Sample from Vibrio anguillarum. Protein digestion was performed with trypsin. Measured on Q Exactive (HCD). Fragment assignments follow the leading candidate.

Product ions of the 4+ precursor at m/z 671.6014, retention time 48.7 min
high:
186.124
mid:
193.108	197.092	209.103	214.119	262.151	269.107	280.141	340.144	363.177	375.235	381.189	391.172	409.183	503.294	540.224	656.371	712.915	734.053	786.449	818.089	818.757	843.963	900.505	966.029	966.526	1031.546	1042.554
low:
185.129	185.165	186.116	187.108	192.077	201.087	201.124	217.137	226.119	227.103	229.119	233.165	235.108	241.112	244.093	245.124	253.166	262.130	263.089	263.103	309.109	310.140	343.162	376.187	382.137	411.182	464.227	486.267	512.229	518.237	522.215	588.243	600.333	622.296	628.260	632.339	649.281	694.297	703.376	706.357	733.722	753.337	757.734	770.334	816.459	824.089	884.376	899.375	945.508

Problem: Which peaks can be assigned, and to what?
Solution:
262.151 y(2)
375.235 y(3)
503.294 y(4)
632.339 y(5)
703.376 y(6)
816.459 y(7)
945.508 y(8)
1042.554 y(9)
656.371 y(11)++
712.915 y(12)++
786.449 y(13)++
843.963 y(14)++
900.505 y(15)++
966.029 y(16)++
1031.546 y(17)++
733.722 y(18)+++
824.089 y(21)+++
214.119 b(2)
343.162 b(3)
622.296 b(6)
753.337 b(7)
884.376 b(8)
245.124 y(2)-NH3
486.267 y(4)-NH3
197.092 b(2)-NH3
186.124 a(2)
185.129 internal IA
201.087 internal EA
201.124 internal IS
209.103 internal AH
227.103 internal PE
229.119 internal VE
235.108 internal DF-CO
241.112 internal HM-CO
263.089 internal MM
263.103 internal DF
269.107 internal HM
280.141 internal AAH
340.144 internal AHM
376.187 internal IDF
409.183 internal EAAH
411.182 internal AAHM
734.053 y(18)+++ isotope
966.526 y(16)++ isotope

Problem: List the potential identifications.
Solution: NVEAAHMMIDFLLRPEIAEQISR 0.99

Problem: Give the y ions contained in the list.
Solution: y2, y3, y4, y5, y6, y7, y8, y9, y11, y12, y13, y14, y15, y16, y17, y18 and y21.